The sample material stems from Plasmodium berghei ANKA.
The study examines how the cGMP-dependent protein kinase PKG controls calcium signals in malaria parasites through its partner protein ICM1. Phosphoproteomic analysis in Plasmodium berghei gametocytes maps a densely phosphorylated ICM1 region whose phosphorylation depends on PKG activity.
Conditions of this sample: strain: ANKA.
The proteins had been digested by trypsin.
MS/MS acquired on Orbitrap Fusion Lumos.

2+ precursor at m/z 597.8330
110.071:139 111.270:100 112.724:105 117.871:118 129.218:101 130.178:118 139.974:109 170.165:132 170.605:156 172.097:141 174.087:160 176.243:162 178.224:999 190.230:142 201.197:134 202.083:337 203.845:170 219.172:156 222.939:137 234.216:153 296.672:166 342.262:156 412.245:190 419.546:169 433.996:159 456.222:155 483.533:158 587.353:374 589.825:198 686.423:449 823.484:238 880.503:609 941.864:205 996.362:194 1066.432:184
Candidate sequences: {"NSLGHVLVAER": 0.99}
Modifications: none
Elemental formula: C51H87N17O16
Precursor error: -0.2 ppm
Intensity explained: 34%
Bond coverage: 5 of 10
From protein: DNA polymerase (PBANKA_0613200, A0A509AH41)
Observed mass: 1193.651 Da
Fragment annotation: 110.071: imm H; 174.087: a2; 202.083: b2; 412.245: y7^2; 587.353: y5; 686.423: y6; 823.484: y7; 880.503: y8